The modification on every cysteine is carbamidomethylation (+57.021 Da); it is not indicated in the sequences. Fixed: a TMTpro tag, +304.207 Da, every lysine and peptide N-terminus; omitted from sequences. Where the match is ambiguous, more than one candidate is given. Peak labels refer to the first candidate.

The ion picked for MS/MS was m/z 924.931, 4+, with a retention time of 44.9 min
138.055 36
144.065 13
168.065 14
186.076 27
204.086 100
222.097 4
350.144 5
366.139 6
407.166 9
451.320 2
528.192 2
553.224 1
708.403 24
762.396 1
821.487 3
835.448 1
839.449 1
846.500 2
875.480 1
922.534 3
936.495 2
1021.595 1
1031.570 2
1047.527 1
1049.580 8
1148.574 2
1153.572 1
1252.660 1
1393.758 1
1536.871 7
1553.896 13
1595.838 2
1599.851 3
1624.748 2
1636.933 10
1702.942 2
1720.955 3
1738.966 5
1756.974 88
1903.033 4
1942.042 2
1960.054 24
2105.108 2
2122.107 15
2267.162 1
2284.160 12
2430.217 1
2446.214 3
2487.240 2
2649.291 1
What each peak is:
- y1 +K, 451.320
- y3 +PC, 708.403
- y4 +L, 821.487
- y5 +T, 922.534
- y6 +V, 1021.595
- b6, 846.500
- ox HexNAc fragment, 138.055
- ox HexNAc fragment, 144.065
- ox HexNAc-2H2O, 168.065
- ox HexNAc-H2O, 186.076
- ox HexNAc, 204.086
- ox HexHexNAc, 366.139
- ox Hex2HexNAc, 528.192
- Y0, 1553.896
- Y1, 1756.974
- Y1+Fuc, 1903.033
- Y2, 1960.054
- Y3, 2122.107
- Y4, 2284.160
- Y5, 2446.214
Top candidate: GGNVTLPCK with an N-glycan of about 2143 Da, composition not settled (confidence 0.90)
Observed mass: 3695.695 Da

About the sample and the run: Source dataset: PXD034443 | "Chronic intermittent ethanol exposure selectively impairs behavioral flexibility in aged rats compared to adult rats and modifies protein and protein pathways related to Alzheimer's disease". The specimen is from Rattus norvegicus. The sample: material: hippocampus; time: aged (70 weeks old at start); tmt mix: ethanol gavage and water gavage rats; fraction: 4. Cleaved with trypsin. Acquisition was done on Q Exactive HF.